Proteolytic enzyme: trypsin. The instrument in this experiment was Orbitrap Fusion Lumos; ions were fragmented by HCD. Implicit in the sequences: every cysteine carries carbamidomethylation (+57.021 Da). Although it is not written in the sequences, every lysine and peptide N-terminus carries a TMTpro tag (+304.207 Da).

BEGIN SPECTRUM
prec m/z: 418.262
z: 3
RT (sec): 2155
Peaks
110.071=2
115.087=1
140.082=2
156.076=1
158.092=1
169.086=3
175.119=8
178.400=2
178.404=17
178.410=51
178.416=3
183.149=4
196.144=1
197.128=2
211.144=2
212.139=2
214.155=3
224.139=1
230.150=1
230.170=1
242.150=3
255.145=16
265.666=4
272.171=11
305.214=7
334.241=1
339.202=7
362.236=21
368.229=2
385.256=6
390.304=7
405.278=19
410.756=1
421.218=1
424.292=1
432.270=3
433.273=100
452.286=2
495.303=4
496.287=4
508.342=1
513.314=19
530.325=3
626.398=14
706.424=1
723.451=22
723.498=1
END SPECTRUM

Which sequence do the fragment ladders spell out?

Precursor: m/z 418.262; charge: 3+; neutral mass: 1251.764 Da.

For the y series, read from the C-terminus and start from water plus a proton (19.018):
y1 175.119: +156.101 = R
y2 272.171: +97.052 = P
y3 385.256: +113.085 = L/I
y4 513.314: +128.058 = Q
y5 626.398: +113.084 = L/I
y6 723.451: +97.053 = P
Going from the last y ion to the whole peptide (MH+): 529.32 = a gap consistent with P + Q, after taking off the terminal +304.21

With a proton (1.007) as the starting point, the b ladder from the N-terminus reads:
b1 362.236: +361.229 = G with the terminal +304.21
b2 433.273: +71.037 = A
b3 530.325: +97.052 = P

We match the spectrum to GAPPLQLPR, calculated mass 1251.762 Da. Note that the steps do not separate L from I.

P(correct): 99%
Fragment assignments: 175.119: y1 +R, 272.171: y2 +P, 385.256: y3 +L, 513.314: y4 +Q, 626.398: y5 +L, 723.451: y6 +P, 410.756: y7++ +P, 362.236: b1 +G, 433.273: b2 +A, 530.325: b3 +P, 158.092: y1-NH3, 255.145: y2-NH3, 368.229: y3-NH3, 495.303: y4-H2O, 496.287: y4-NH3, 706.424: y6-NH3, 334.241: a1, 405.278: a2, 183.149: int(PL-CO), 211.144: int(PL), 214.155: int(LQ-CO), 242.150: int(LQ), 339.202: int(PLQ), 452.286: int(PLQL), 305.214: cleaved tag